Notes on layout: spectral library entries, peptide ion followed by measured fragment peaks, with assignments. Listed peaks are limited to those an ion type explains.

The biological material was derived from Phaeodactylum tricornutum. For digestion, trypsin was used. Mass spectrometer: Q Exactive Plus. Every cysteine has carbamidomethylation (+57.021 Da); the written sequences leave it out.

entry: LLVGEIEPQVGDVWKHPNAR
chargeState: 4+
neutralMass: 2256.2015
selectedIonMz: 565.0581
mz_array: [199.180, 457.249, 594.308, 752.391, 227.174, 226.118, 243.133, 722.402, 590.301, 639.835, 175.118, 908.480, 215.138, 286.137, 300.154, 1179.597, 187.071, 159.091, 502.267, 695.353, 501.929, 157.097, 807.908, 1007.557, 1278.662, 497.232, 325.186, 504.278, 399.223, 512.309, 198.122, 272.123, 228.133]
intensity_array: [100, 93, 70, 65, 53, 47, 31, 31, 30, 29, 28, 26, 25, 24, 23, 23, 22, 19, 19, 18, 18, 18, 16, 16, 15, 14, 13, 11, 10, 10, 10, 9, 8]
annotation: ["a2", "y4", "y5", "y13^2", "b2", "int. PQ", "int. EI", "y6", "y10^2", "y11^2", "y1", "y7", "int. EI-CO", "int. VGE", "int. GEI", "y10", "int. GE", "W immonium", "y13^3+i", "y12-NH3^2", "y13^3", "int. VG", "y14-H2O^2", "y8", "y11", "int. PQVGD", "int. PQV", "y8^2", "int. LVGE", "b5", "int. PQ-CO", "int. VGD", "int. QV"]
ID confidence: secure

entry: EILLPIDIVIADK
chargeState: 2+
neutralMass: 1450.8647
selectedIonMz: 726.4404
mz_array: [243.134, 215.139, 983.576, 356.217, 439.255, 326.170, 538.323, 338.207, 183.149, 446.261, 651.405, 492.291, 773.440, 225.123, 545.330, 129.102, 199.180, 211.144, 333.175, 147.112, 1096.666, 328.186, 227.175, 201.123, 658.412, 886.528, 102.055, 229.117, 262.140, 213.159, 130.087, 469.302, 185.164]
intensity_array: [100, 75, 60, 42, 35, 31, 30, 23, 20, 19, 15, 14, 13, 13, 12, 11, 10, 10, 9, 9, 8, 8, 7, 7, 7, 5, 5, 4, 4, 4, 3, 3, 3]
annotation: ["b2", "a2", "y9", "b3", "int. LPID", "int. PID", "int. PIDIV", "b3-H2O", "int. LP-CO", "y4", "int. PIDIVI", "y9^2", "y7", "b2-H2O", "y5", "y1-H2O", "int. IL-CO", "int. LP", "y3", "y1", "y10", "int. DIV", "int. IL", "int. ID-CO", "y6", "y8", "a1", "int. ID", "y2", "int. IV", "y1-NH3", "b4", "int. IV-CO"]
ID confidence: secure

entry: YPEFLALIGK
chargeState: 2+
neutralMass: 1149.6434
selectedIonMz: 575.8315
mz_array: [86.097, 136.075, 204.133, 120.080, 227.101, 761.487, 494.296, 199.107, 129.102, 317.216, 890.530, 233.127, 374.169, 671.374, 84.081, 147.112, 261.122, 501.339, 614.420, 558.289, 332.195, 186.122, 298.211, 430.300, 445.279, 130.086, 461.235, 987.586, 102.056, 84.045, 390.164, 261.157, 185.127, 277.117, 487.253, 834.432, 872.511, 187.106, 233.163, 249.123, 650.316, 157.133]
intensity_array: [100, 90, 50, 46, 39, 36, 35, 27, 26, 24, 20, 20, 19, 18, 17, 16, 14, 14, 14, 13, 12, 11, 11, 11, 10, 10, 10, 9, 9, 8, 7, 6, 6, 6, 5, 3, 3, 3, 3, 2, 2, 2]
annotation: ["L/I immonium", "Y immonium", "y2", "F immonium", "int. PE", "y7", "y9^2", "int. PE-CO", "y1-H2O", "y3", "y8", "a2", "int. PEF", "int. PEFLAL", "K-NH3 immonium", "y1", "b2", "y5", "y6", "int. PEFLA", "int. FLA", "y2-H2O", "int. LAL", "y4", "int. FLAL", "y1-NH3", "int. EFLA", "y9", "E immonium", "E-H2O immonium", "b3", "int. FL", "int. LA", "int. EF", "int. PEFL", "b7", "y8-H2O", "y2-NH3", "int. FL-CO", "int. EF-CO", "b5", "int. LA-CO"]
ID confidence: secure

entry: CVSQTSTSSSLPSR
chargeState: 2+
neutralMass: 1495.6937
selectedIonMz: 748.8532
mz_array: [232.110, 1237.595, 359.202, 260.104, 921.460, 1022.509, 175.118, 1150.566, 834.418, 347.136, 733.373, 646.343, 133.042, 216.096, 1220.577, 329.125, 342.176, 472.285, 189.085]
intensity_array: [100, 57, 35, 34, 34, 32, 18, 16, 15, 12, 11, 9, 9, 9, 5, 5, 4, 3, 2]
annotation: ["a2", "y12", "y3", "b2", "y9", "y10", "y1", "y11", "y8", "b3", "y7", "y6", "a1", "int. SQ", "y12-NH3", "b3-H2O", "y3-NH3", "y4", "int. TS"]
ID confidence: secure

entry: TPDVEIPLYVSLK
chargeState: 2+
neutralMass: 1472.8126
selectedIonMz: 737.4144
mz_array: [819.493, 136.075, 129.102, 314.133, 147.112, 171.112, 199.107, 1061.625, 347.227, 542.239, 130.086, 413.200, 385.206, 102.055, 932.583, 181.096, 446.295]
intensity_array: [100, 95, 90, 61, 53, 47, 37, 32, 31, 28, 28, 25, 24, 24, 22, 22, 20]
annotation: ["y7", "Y immonium", "y1-H2O", "b3", "y1", "a2", "b2", "y9", "y3", "b5", "y1-NH3", "b4", "a4", "E immonium", "y8", "b2-H2O", "y4"]
ID confidence: secure

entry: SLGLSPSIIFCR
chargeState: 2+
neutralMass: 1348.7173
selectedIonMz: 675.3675
mz_array: [892.466, 173.128, 258.144, 979.499, 201.122, 120.080, 1149.603, 143.117, 175.118, 595.298, 795.416, 171.112, 355.196, 446.739, 185.091, 708.380, 240.133, 157.097, 183.112, 465.188, 1092.572, 411.258, 298.175, 230.149, 440.249]
intensity_array: [100, 90, 85, 75, 58, 49, 34, 29, 26, 21, 17, 14, 14, 13, 12, 12, 10, 9, 7, 6, 5, 5, 5, 5, 5]
annotation: ["y7", "a2", "b3", "y8", "b2", "F immonium", "y10", "int. LG-CO", "y1", "y4", "y6", "int. LG", "int. GLSP", "y7^2", "int. SP", "y5", "b3-H2O", "int. SP-CO", "b2-H2O", "y3-NH3", "y9", "int. PSII", "int. LSP", "a3", "b5-H2O"]
ID confidence: secure